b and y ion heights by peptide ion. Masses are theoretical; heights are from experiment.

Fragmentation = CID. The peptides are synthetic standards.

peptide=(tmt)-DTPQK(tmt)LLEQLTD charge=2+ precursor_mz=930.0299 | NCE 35
345.197	190	b(1)
446.245	100	b(2)
476.235	10	y(4)
543.298	20	b(3)
571.353	150	b(6)^2
605.278	10	y(5)
627.895	390	b(7)^2
671.356	50	b(4)
692.416	539	b(8)^2
718.362	30	y(6)
756.445	999	b(9)^2
812.987	849	b(10)^2
831.446	20	y(7)
863.511	450	b(11)^2
1028.614	70	b(5)
1141.698	70	b(6)
1188.704	40	y(8)
1254.782	110	b(7)
1383.825	120	b(8)
1413.815	120	y(10)
1511.883	20	b(9)
1514.863	200	y(11)

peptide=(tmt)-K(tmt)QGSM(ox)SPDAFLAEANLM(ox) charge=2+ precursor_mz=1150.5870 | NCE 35
587.428	125	b(1)
653.347	208	b(8)^2
664.297	42	y(6)
688.866	125	b(9)^2
715.487	83	b(2)
762.400	375	b(10)^2
772.508	83	b(3)
777.381	42	y(7)
818.942	500	b(11)^2
854.461	333	b(12)^2
859.540	83	b(4)
918.982	708	b(13)^2
954.500	708	b(14)^2
995.487	125	y(9)
1006.576	125	b(5)
1011.522	999	b(15)^2
1068.064	916	b(16)^2
1093.608	208	b(6)
1110.514	416	y(10)
1207.566	42	y(11)
1305.687	666	b(8)
1376.724	166	b(9)
1523.793	208	b(10)
1636.877	250	b(11)
1707.914	166	b(12)
1836.957	83	b(13)
1907.994	83	b(14)

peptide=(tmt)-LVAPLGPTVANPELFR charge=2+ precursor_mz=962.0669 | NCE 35
343.254	180	b(1)
435.271	30	y(3)
442.323	340	b(2)
473.261	20	y(8)^2
513.360	430	b(3)
610.413	20	b(4)
661.367	90	y(5)
705.891	50	y(13)^2
723.497	140	b(5)
741.409	40	y(14)^2
775.410	50	y(6)
780.518	110	b(6)
790.943	10	y(15)^2
846.447	80	y(7)
877.571	20	b(7)
945.515	40	y(8)
978.619	20	b(8)
1077.687	30	b(9)
1143.616	160	y(10)
1148.724	40	b(10)
1200.637	220	y(11)
1262.767	100	b(11)
1313.721	40	y(12)
1410.774	999	y(13)
1481.811	370	y(14)
1488.862	30	b(13)
1580.880	180	y(15)
1601.946	20	b(14)
1749.015	30	b(15)

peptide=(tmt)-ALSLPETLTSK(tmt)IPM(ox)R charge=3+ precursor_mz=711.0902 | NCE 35
614.407	999	b(4)
646.384	666	y(9)^2
800.490	666	b(11)^2
857.032	999	b(12)^2

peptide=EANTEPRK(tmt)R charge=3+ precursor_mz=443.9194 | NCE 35
175.119	80	y(1)
201.087	30	b(2)
266.692	20	y(2)^2
315.130	90	b(3)
344.743	20	y(3)^2
393.269	999	y(4)^2
399.691	30	b(7)^2
416.178	40	b(4)
457.790	70	y(5)^2
508.314	160	y(6)^2
545.220	50	b(5)
565.336	490	y(7)^2
578.320	110	b(8)^2
600.854	110	y(8)^2

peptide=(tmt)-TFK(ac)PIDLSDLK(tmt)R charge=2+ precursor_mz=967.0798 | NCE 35
331.218	100	b(1)
478.286	180	b(2)
480.806	40	y(6)^2
532.377	40	y(2)
543.823	10	b(7)^2
587.339	10	b(8)^2
643.388	70	y(9)^2
644.853	40	b(9)^2
645.461	999	y(3)
648.392	719	b(3)
701.395	20	b(10)^2
728.440	70	y(10)^2
745.445	40	b(4)
760.488	70	y(4)
801.974	150	y(11)^2
847.520	80	y(5)
858.529	150	b(5)
880.024	120	b(11)^2
960.604	90	y(6)
973.556	549	b(6)
1075.631	140	y(7)
1086.640	60	b(7)
1173.672	30	b(8)
1188.715	40	y(8)
1285.768	909	y(9)
1288.699	450	b(9)
1401.783	20	b(10)
1455.873	120	y(10)
1602.942	110	y(11)
1759.041	90	b(11)

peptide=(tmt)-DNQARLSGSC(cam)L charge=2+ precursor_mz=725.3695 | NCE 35
292.133	150	y(2)
345.197	629	b(1)
379.165	30	y(3)
407.722	230	b(5)^2
436.186	20	y(4)
459.240	140	b(2)
464.264	90	b(6)^2
496.253	10	y(9)^2
507.780	190	b(7)^2
523.218	70	y(5)
536.291	120	b(8)^2
553.275	30	y(10)^2
579.807	260	b(9)^2
587.299	290	b(3)
636.302	180	y(6)
658.336	230	b(4)
659.822	639	b(10)^2
792.403	170	y(7)
814.437	180	b(5)
863.440	190	y(8)
927.521	40	b(6)
991.499	180	y(9)
1014.553	70	b(7)
1071.574	60	b(8)
1105.542	999	y(10)
1158.606	60	b(9)

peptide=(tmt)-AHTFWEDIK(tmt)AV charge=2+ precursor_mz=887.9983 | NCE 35
301.207	148	b(1)
387.750	12	y(5)^2
436.734	12	b(5)^2
438.266	136	b(2)
501.256	49	b(6)^2
539.314	99	b(3)
545.311	37	y(7)^2
546.381	173	y(3)
558.769	197	b(7)^2
615.311	37	b(8)^2
618.845	37	y(8)^2
659.465	876	y(4)
669.369	99	y(9)^2
686.382	234	b(4)
737.898	99	y(10)^2
774.492	333	y(5)
793.940	999	b(9)^2
829.459	863	b(10)^2
872.462	185	b(5)
903.535	148	y(6)
1001.504	197	b(6)
1089.614	358	y(7)
1116.531	801	b(7)
1229.615	136	b(8)
1236.683	308	y(8)
1337.730	197	y(9)
1474.789	136	y(10)

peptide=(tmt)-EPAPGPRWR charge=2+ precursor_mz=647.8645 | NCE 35
359.213	789	b(1)
361.198	80	y(2)
384.717	100	y(6)^2
456.266	40	b(2)
467.769	130	b(7)^2
468.762	999	y(8)^2
517.299	10	y(3)
527.303	250	b(3)
560.809	140	b(8)^2
614.352	340	y(4)
624.355	30	b(4)
671.374	20	y(5)
681.377	50	b(5)
768.426	200	y(6)
839.464	20	y(7)
934.531	90	b(7)
936.516	899	y(8)
1120.610	120	b(8)

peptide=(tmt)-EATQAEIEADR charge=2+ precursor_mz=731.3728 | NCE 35
290.146	20	y(2)
359.213	340	b(1)
361.183	300	y(3)
402.198	70	y(7)^2
430.250	260	b(2)
490.226	90	y(4)
531.298	190	b(3)
603.310	549	y(5)
659.356	430	b(4)
803.389	210	y(7)
859.436	969	b(6)
931.448	130	y(8)
972.520	330	b(7)
1032.496	340	y(9)
1101.562	639	b(8)
1103.533	549	y(10)
1172.600	120	b(9)
1287.627	999	b(10)

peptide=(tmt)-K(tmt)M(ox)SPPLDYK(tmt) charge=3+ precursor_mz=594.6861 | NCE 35
411.251	250	b(3)^2
481.281	375	y(6)^2
539.339	874	y(2)
564.846	250	b(6)^2
622.360	999	b(7)^2
654.366	125	y(3)
864.503	125	y(5)
961.556	125	y(6)

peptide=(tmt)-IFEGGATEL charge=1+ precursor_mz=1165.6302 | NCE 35
343.254	60	b(1)
490.251	140	y(5)
619.365	390	b(3)
676.315	160	y(7)
733.408	310	b(5)
804.445	490	b(6)
823.383	60	y(8)
905.493	400	b(7)
1034.536	999	b(8)